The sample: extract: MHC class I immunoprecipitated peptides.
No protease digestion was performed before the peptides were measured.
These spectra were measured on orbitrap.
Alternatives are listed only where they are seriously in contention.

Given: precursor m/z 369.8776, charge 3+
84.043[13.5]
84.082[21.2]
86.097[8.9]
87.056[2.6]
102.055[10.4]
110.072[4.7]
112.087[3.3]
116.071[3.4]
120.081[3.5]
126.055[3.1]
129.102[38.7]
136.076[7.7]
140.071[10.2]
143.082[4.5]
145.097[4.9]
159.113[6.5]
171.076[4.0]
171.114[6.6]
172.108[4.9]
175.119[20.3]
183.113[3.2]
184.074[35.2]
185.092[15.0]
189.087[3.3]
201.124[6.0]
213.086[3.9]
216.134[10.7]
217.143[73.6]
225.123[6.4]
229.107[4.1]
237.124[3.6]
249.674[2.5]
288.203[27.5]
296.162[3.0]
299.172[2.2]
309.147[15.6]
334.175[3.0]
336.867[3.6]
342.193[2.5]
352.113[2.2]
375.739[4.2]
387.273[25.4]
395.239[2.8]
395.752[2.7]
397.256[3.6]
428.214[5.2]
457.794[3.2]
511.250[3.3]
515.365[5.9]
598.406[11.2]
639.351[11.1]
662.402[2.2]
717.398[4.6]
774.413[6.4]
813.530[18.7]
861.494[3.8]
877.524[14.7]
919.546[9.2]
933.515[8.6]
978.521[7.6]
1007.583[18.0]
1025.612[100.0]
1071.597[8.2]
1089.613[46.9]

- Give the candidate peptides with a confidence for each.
    ETSKM(ox)KVLR | 99%

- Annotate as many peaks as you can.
  175.12  y1
288.20  y2
387.27  y3
515.37  y4
662.40  y5
395.75  y6++
877.52  y7
933.52  b8
249.67  y4-NH3++
598.41  y5-CH4SO
813.53  y7-CH4SO
213.09  b2-H2O
428.21  b4-H2O
102.06  a1
84.04  immonium E-H2O
84.08  immonium K-NH3
86.10  immonium L/I
112.09  immonium R-NH3

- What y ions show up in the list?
  y1, y2, y3, y4, y5, y6 and y7.